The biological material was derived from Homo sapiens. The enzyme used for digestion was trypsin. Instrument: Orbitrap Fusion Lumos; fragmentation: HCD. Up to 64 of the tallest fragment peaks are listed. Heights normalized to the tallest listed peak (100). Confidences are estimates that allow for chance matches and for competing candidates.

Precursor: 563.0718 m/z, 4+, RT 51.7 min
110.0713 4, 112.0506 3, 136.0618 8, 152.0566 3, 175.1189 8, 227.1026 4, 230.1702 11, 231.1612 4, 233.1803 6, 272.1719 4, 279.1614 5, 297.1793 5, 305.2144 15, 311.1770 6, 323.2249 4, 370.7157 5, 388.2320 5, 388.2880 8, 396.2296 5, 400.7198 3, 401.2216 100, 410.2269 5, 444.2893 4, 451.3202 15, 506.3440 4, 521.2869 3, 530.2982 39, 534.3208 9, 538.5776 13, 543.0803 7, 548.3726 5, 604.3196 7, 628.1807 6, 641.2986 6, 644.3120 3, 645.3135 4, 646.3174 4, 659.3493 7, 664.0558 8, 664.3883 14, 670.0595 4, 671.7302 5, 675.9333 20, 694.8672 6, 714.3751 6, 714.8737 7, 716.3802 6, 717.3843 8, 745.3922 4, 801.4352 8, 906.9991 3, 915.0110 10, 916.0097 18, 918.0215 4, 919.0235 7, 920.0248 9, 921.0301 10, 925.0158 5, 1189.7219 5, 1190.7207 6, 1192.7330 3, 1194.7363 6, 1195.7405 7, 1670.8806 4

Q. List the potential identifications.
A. {"(tmtpro)-RC(cam)PT(ph)PEIQK(tmtpro)K(tmtpro)": "99%"}

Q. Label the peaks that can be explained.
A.
b1++ 231.16
intact tag 305.21
b2++ 311.18
b4-H3PO4++ 401.22
y1 451.32
y3++ 506.34
prec-H3PO4++++ 538.58
b2-NH3 604.32
y6++ 675.93
b4-H3PO4 801.44

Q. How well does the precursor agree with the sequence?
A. Theoretical m/z = 563.0719, thus error = -0.2 ppm.

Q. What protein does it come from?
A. Ubiquitin carboxyl-terminal hydrolase 8 (USP8, P40818), residues 574 to 583.

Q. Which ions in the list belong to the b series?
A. b1 and b2.